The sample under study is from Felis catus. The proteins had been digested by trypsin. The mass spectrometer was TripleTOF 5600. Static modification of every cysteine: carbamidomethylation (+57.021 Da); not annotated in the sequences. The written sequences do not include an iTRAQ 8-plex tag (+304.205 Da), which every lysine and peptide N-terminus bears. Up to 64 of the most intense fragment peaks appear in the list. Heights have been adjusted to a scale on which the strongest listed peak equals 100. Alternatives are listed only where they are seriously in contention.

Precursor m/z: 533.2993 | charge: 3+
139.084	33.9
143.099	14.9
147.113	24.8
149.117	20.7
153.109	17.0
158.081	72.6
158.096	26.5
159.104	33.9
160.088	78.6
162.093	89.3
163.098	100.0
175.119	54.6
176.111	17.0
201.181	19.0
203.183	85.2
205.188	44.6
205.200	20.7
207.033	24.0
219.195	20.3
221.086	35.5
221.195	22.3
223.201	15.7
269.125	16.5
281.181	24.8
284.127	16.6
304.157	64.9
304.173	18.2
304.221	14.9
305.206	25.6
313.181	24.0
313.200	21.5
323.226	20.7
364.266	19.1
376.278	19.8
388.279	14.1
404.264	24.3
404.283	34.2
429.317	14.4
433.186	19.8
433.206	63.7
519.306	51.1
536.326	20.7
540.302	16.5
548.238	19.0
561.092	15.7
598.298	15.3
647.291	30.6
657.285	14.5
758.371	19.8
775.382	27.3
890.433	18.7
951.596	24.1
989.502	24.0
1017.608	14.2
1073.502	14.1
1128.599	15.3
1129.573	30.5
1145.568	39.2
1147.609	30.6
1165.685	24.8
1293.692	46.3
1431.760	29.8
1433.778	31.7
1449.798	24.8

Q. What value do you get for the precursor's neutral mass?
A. Neutral mass = 3 × (m/z − 1.00728) = 1596.876 Da.

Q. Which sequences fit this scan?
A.
* VDKVDEER, 99%

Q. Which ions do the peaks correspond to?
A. 175.12 -> y1 | 304.16 -> y2 | 433.21 -> y3 | 548.24 -> y4 | 647.29 -> y5 | 540.30 -> y6(2+) | 404.28 -> b1 | 519.31 -> b2 | 951.60 -> b3 | 1165.69 -> b5